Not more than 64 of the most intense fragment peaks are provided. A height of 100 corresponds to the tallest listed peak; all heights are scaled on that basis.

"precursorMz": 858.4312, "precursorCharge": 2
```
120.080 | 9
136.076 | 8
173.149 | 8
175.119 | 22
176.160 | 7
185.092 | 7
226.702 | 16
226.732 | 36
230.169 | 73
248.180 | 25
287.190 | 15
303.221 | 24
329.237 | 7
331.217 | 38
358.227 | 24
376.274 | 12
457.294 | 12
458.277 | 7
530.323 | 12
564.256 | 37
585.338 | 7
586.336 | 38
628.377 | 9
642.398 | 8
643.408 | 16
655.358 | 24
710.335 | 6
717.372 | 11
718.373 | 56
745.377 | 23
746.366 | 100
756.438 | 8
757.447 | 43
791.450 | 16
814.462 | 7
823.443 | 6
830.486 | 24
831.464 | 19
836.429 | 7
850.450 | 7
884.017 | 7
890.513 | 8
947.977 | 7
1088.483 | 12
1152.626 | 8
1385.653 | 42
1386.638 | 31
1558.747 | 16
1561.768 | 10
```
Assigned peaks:
  120.08 immonium F
  136.08 immonium Y
  175.12 y1
  230.17 intact tag
  303.22 a1
  331.22 b1
  564.26 y5
  628.38 b4
  791.45 b5
  890.51 b6
  1088.48 y9
  1152.63 b8
  1385.65 y12
  1386.64 y12 M+1
Assignment: (+229.16)-TPSIYVFDC(+57.02)SAAR 99%
Elemental formula: C73[13C]4H119N18[15N]O23S
Theoretical neutral mass: 1714.8551 Da
Precursor error: -4.3 ppm
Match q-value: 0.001
Precursor neutral mass: 1714.848 Da

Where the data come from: Source species: Arabidopsis thaliana. Experimental condition: material: whole seedlings. The proteins had been digested by trypsin. Note that the data were acquired on Q Exactive with HCD fragmentation.